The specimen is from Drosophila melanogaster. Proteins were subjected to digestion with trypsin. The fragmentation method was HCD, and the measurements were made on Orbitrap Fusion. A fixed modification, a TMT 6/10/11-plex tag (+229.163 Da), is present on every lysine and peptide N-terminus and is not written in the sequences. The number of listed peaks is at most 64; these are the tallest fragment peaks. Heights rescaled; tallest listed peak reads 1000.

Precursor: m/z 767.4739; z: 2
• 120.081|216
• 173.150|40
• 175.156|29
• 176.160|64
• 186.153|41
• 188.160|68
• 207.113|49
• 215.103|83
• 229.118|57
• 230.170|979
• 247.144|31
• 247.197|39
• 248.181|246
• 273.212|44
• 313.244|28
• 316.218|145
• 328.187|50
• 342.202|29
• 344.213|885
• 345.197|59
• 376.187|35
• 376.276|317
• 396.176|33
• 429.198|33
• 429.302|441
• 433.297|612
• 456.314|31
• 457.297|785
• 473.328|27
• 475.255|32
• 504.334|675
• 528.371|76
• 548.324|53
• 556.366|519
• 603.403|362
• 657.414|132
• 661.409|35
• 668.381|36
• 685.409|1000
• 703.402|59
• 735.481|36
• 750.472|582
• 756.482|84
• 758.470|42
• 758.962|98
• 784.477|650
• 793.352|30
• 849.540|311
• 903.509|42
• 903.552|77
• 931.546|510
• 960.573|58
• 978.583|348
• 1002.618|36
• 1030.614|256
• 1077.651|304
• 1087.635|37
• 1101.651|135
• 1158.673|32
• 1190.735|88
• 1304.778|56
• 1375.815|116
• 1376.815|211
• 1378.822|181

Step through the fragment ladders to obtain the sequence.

Given a precursor m/z of 767.4739 and a charge of 2+, the neutral mass equals 1532.933 Da.

The y series is read from the C-terminus and starts from water plus a proton (19.018):
y1 376.276: +357.258 = K(+229.16)
y2 433.297: +57.021 = G
y3 504.334: +71.037 = A
y4 603.403: +99.069 = V
y5 750.472: +147.069 = F
y6 849.540: +99.068 = V
y7 978.583: +129.043 = E
y8 1077.651: +99.068 = V
y9 1190.735: +113.084 = L/I
MH+ exceeds the last y ion by 343.21, corresponding to N with the terminal +229.16

b ions: N-terminus first, starting mass one proton (1.007):
b1 344.213: +343.206 = N with the terminal +229.16
b2 457.297: +113.084 = L/I
b3 556.366: +99.069 = V
b4 685.409: +129.043 = E
b5 784.477: +99.068 = V
b6 931.546: +147.069 = F
b7 1030.614: +99.068 = V
b8 1101.651: +71.037 = A
b9 1158.673: +57.022 = G
Last b ion to MH+ minus water: 357.26 = K(+229.16)

Assigned peptide NIVEVFVAGK, theoretical mass 1532.933 Da. The mass differences alone cannot distinguish L from I.

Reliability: 99%
Ion assignments: 685.409 (b4) | 230.170 (cleaved tag) | 344.213 (b1) | 457.297 (b2) | 504.334 (y3) | 784.477 (b5) | 433.297 (y2) | 750.472 (y5) | 556.366 (b3) | 931.546 (b6) | 429.302 (a2) | 603.403 (y4) | 978.583 (y7) | 376.276 (y1) | 849.540 (y6) | 1077.651 (y8) | 1030.614 (b7) | 120.081 (F immonium) | 316.218 (a1) | 1101.651 (b8) | 657.414 (a4) | 758.962 (p-NH3++) | 1190.735 (y9) | 756.482 (a5) | 903.552 (a6) | 528.371 (a3) | 960.573 (y7-H2O) | 229.118 (int(VE)) | 328.187 (int(VEV)) | 758.470 (p-H2O++) | 668.381 (b4-NH3) | 1002.618 (a7) | 376.187 (int(EVF)) | 475.255 (int(VEVF)) | 1158.673 (b9) | 247.144 (int(VF)) | 342.202 (int(IVE))